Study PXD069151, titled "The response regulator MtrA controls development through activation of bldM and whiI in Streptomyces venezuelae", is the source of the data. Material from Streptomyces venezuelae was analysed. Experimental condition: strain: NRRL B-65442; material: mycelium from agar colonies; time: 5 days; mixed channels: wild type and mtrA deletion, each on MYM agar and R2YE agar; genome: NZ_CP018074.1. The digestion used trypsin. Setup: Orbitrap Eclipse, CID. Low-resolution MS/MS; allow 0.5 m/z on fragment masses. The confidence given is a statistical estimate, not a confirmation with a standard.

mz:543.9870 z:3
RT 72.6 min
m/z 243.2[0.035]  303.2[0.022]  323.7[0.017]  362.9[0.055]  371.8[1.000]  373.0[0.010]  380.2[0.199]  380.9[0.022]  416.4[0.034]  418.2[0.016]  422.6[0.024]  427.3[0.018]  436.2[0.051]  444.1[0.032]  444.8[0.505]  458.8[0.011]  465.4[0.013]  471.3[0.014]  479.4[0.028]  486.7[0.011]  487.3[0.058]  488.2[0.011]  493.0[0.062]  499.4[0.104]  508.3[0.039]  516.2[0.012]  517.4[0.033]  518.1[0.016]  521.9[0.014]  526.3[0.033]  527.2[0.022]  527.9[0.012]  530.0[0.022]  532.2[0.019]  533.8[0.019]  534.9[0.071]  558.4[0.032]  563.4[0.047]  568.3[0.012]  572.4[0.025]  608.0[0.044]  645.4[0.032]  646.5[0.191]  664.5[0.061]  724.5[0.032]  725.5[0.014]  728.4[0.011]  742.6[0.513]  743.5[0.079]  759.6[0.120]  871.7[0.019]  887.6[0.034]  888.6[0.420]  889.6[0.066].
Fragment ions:
303.2	y2 +QR
416.4	y3 +I
487.3	y4 +A
558.4	y5 +A
645.4	y6 +S
742.6	y7 +P
371.8	y7^2
436.2	y8^2 +E
493.0	y9^2 +L
517.4	b2 +(+304.21)-IV
646.5	b3 +E
759.6	b4 +L
380.2	b4^2
888.6	b5 +E
444.8	b5^2
572.4	b8^2 +PSA
608.0	b9^2 +A
664.5	b10^2 +I
724.5	y7-18
499.4	b2-18
563.4	b8-18^2
488.2	y4+i
725.5	y7-18+i
743.5	y7+i
889.6	b5+i
Top hit: (+304.21)-IVELEPSAAIQR [99%]
Modifications: a TMTpro tag on the N-terminus
Calculated mass: 1628.9422 Da
Precursor mass error: -1.9 ppm
Share of listed intensity explained: 85%
Bonds covered: 9 of 11
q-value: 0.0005
Protein match: Acetolactate synthase small subunit (DEJ46_11615, A0A5P2ANN0)
Location: 75-86
Order not fixed by the main ion series: I1-V2, Q11-R12